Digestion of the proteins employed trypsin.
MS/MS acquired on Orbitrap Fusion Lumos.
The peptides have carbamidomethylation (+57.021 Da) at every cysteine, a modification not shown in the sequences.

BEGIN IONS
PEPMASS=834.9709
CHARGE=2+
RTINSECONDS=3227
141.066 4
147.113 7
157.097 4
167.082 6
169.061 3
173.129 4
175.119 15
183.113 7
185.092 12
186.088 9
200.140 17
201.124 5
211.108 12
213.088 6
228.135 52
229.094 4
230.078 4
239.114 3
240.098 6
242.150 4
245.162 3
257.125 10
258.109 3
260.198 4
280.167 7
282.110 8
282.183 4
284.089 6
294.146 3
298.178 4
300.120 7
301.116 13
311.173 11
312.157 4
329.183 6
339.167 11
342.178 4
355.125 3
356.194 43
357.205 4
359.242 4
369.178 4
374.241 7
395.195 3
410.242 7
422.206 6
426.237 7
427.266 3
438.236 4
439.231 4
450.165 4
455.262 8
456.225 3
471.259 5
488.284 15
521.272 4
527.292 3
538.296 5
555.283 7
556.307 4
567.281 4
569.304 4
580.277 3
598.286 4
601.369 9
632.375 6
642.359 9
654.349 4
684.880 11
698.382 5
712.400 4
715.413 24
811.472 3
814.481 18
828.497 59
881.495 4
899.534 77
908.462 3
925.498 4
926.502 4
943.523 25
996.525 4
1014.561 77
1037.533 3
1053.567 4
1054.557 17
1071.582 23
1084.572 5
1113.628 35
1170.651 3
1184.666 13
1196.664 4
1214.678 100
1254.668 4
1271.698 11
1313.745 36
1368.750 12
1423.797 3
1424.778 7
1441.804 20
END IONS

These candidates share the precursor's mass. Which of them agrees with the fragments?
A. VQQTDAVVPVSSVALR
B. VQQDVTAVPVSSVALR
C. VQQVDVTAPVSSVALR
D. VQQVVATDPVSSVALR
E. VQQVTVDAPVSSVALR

E

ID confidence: secure
Fragment assignments: 173.13 is internal VT-CO | 175.12 is y(1) | 183.11 is internal VT-H2O | 200.14 is a(2) | 201.12 is internal VT | 211.11 is b(2)-NH3 | 228.14 is b(2) | 257.13 is internal QQ | 311.17 is internal QVT-H2O | 329.18 is internal QVT | 339.17 is b(3)-NH3 | 356.19 is b(3) | 359.24 is y(3) | 427.27 is a(4) | 438.24 is b(4)-NH3 | 455.26 is b(4) | 538.30 is b(5)-H2O | 556.31 is b(5) | 632.38 is y(6) | 712.40 is y(14)-H2O^2 | 811.47 is y(8)-NH3 | 828.50 is y(8) | 899.53 is y(9) | 1014.56 is y(10) | 1113.63 is y(11) | 1196.66 is y(12)-H2O | 1214.68 is y(12) | 1313.75 is y(13) | 1423.80 is y(14)-H2O | 1424.78 is y(14)-NH3 | 1441.80 is y(14)
Probable co-eluting peptide: ANDPSLQEVNLNNIK (2+, m/z 834.93): 147.11 is y(1) | 186.09 is b(2) | 260.20 is y(2) | 301.12 is b(3) | 374.24 is y(3) | 488.28 is y(4) | 598.29 is b(6) | 601.37 is y(5) | 715.41 is y(6) | 814.48 is y(7) | 943.52 is y(8) | 1071.58 is y(9) | 1184.67 is y(10) | 1271.70 is y(11) | 1368.75 is y(12)